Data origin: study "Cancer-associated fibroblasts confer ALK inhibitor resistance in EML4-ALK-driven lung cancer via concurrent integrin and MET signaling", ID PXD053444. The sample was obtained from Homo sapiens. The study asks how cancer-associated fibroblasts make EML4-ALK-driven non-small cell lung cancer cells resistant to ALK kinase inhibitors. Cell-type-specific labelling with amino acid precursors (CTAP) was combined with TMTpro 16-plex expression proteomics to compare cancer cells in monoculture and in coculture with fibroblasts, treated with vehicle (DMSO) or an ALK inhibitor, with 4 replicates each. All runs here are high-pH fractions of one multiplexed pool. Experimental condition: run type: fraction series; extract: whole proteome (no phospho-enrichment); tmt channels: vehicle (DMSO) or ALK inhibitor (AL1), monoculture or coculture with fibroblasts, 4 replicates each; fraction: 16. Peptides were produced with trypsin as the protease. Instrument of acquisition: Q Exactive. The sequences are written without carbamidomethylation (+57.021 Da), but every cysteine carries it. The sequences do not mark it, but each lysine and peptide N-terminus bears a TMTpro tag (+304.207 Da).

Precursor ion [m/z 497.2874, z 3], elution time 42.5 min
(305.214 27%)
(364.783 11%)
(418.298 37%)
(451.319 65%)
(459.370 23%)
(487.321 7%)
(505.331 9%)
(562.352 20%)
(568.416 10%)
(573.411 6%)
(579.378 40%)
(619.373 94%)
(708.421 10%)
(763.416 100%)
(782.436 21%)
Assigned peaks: tag ion at 305.214, b1 at 418.298, y1 at 451.319, b2-H2O at 487.321, b2 at 505.331, y2-NH3 at 562.352, y2 at 579.378, b3 at 619.373, y3 at 708.421, b4 at 782.436
Candidate: LSNYEQK
Certainty: very strong
Modifications: only the fixed ones; Elemental formula: C54[13C]14H110N12[15N]4O20; Monoisotopic mass: 1488.8433 Da; Mass error: -2.0 ppm; Matched intensity: 69%; Taxon: Homo sapiens; Neutral mass: 1488.840 Da